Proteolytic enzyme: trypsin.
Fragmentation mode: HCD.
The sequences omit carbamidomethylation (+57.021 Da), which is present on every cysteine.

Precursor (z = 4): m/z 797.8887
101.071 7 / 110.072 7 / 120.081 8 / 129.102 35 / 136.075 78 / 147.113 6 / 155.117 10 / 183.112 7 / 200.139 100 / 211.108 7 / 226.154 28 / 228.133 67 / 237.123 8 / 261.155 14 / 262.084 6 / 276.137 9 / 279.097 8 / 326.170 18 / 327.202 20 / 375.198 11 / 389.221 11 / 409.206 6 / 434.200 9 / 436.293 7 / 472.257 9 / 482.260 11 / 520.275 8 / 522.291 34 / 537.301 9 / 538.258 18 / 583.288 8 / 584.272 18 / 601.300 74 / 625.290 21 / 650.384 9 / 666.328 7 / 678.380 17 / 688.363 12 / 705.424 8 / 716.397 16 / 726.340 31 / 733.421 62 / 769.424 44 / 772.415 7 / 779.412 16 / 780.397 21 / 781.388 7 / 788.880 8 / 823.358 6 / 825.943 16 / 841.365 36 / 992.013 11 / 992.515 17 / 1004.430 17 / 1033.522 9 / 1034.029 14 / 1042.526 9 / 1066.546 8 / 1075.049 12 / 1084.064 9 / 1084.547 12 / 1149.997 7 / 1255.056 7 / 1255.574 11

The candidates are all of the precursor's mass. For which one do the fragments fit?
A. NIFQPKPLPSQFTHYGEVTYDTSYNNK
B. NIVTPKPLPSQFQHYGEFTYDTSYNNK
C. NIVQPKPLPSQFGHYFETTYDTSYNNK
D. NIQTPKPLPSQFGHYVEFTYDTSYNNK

It's C: NIVQPKPLPSQFGHYFETTYDTSYNNK.

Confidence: secure, 99%
Peak identities: 101.071: immonium Q | 110.072: immonium H | 120.081: immonium F | 129.102: y1-H2O | 136.075: immonium Y | 147.113: y1 | 200.139: a2 | 211.108: b2-NH3 | 226.154: internal PK | 228.133: b2 | 261.155: y2 | 279.097: internal YD | 327.202: b3 | 375.198: y3 | 436.293: internal PKPL | 538.258: y4 | 625.290: y5 | 726.340: y6 | 772.415: b14(2+) | 823.358: y13(2+) | 841.365: y7 | 992.013: b17(2+) | 992.515: b17(2+)+i | 1004.430: y8 | 1033.522: b18-H2O(2+) | 1034.029: b18-NH3(2+) | 1042.526: b18(2+) | 1084.547: b19-NH3(2+) | 1149.997: y19(2+) | 1255.056: y21(2+)